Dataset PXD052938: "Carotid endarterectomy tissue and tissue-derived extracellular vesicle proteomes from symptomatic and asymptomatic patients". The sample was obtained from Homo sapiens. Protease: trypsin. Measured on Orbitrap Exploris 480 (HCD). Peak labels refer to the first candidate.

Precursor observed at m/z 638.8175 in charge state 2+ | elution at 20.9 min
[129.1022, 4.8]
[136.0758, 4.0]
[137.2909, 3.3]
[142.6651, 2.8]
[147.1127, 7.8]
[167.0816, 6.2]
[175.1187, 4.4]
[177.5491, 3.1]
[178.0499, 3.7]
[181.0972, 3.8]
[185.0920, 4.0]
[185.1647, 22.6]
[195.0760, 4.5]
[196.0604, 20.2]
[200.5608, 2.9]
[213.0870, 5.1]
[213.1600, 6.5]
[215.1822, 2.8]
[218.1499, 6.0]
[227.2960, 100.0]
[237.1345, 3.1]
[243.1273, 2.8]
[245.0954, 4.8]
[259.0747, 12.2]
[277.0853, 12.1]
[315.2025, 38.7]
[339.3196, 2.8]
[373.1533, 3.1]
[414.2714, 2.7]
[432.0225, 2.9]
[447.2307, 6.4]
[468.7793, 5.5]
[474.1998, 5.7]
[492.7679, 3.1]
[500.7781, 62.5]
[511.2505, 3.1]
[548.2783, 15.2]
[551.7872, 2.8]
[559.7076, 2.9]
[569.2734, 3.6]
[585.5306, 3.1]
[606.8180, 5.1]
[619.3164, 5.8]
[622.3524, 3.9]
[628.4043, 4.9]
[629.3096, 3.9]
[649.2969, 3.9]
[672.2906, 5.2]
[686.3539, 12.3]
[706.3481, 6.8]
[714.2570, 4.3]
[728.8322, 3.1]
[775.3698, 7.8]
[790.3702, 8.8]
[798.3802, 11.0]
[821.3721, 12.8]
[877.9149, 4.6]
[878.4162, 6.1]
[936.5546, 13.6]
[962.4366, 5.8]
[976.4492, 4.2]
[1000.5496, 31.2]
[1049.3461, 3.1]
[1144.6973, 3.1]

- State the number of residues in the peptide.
  A total of 11 residues.

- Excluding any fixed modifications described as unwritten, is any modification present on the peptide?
  The answer is yes: oxidation on M2 and oxidation on M4.

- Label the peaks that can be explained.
  y1-H2O	129.1022
y1	147.1127
b2-CH4SO	213.0870
y2	218.1499
b2-H2O	259.0747
b2	277.0853
y3	315.2025
internal-PM(+15.99)Q	373.1533
y4	414.2714
y9-CH4SO²⁺	468.7793
internal-PM(+15.99)QT	474.1998
y9²⁺	500.7781
p-CH4SO²⁺	606.8180
y6	628.4043
internal-PM(+15.99)QTLV	686.3539
y9-CH4SO	936.5546
b8	962.4366
y9	1000.5496

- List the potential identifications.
  EM(+15.99)PM(+15.99)QTLVPAK [0.99]

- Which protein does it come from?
  Prosaposin (PSAP, P07602), residues 276 to 286.

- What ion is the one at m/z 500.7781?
  Peak m/z 500.7781 -> y9²⁺: the last 9 residues (PMQTLVPAK), charge 2+.